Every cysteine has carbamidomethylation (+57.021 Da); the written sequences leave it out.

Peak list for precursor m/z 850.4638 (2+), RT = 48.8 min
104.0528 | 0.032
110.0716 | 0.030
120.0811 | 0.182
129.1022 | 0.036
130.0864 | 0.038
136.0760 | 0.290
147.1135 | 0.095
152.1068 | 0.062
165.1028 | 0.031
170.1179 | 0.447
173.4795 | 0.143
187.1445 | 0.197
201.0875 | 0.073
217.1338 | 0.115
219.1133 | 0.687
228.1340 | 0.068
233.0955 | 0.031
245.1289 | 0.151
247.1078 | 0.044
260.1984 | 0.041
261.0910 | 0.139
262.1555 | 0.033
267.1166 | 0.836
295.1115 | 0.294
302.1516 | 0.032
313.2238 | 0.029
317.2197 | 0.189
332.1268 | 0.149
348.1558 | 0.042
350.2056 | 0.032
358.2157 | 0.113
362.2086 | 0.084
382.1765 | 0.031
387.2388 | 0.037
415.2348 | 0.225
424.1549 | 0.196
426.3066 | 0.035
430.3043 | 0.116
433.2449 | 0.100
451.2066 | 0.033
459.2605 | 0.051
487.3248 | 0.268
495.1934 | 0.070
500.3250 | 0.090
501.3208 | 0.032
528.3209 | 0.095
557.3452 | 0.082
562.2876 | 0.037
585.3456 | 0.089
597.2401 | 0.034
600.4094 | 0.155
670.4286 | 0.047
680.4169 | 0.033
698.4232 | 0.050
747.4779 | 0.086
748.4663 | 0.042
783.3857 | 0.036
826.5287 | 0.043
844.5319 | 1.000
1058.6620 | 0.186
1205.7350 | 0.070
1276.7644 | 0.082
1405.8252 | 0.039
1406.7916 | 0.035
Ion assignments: 147.11 = y1 +K; 260.20 = y2 +L; 317.22 = y3 +G; 430.30 = y4 +I; 487.32 = y5 +G; 600.41 = y6 +L; 747.48 = y7 +F; 844.53 = y8 +P; 1058.66 = y9 +K(hib); 1205.74 = y10 +F; 1276.76 = y11 +A; 1405.83 = y12 +E; 295.11 = b2 +YM; 424.15 = b3 +E; 495.19 = b4 +A; 129.10 = y1-18; 130.09 = y1-17; 267.12 = a2; 201.09 = internal-EA; 217.13 = internal-PF-28; 219.11 = internal-AF; 228.13 = internal-GIG; 233.10 = internal-ME-28; 245.13 = internal-PF; 261.09 = internal-ME; 332.13 = internal-MEA; 348.16 = internal-EAF; 358.22 = internal-PFL; 362.21 = internal-FK(hib); 415.23 = internal-PFLG; 433.24 = internal-AFK(hib); 459.26 = internal-FK(hib)P; 528.32 = internal-PFLGI; 562.29 = internal-EAFK(hib); 585.35 = internal-PFLGIG; 104.05 = immonium M; 120.08 = immonium F; 136.08 = immonium Y
Proposed sequence: YMEAFK(hib)PFLGIGLK
Match probability: 90%
Molecular formula: C83H126N16O20S
Share of listed intensity explained: 79%
Cleavages seen: 12 of 13
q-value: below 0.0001
Protein: Importin subunit beta-1 (Kpnb1, P70168)
Protein positions: 646-659
Precursor neutral mass: 1698.913 Da

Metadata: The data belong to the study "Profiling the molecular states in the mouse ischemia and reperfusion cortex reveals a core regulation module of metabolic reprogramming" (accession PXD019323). Organism: Mus musculus. Protease used: trypsin. Mass spectrometer: Q Exactive Plus. Fragmentation method: HCD.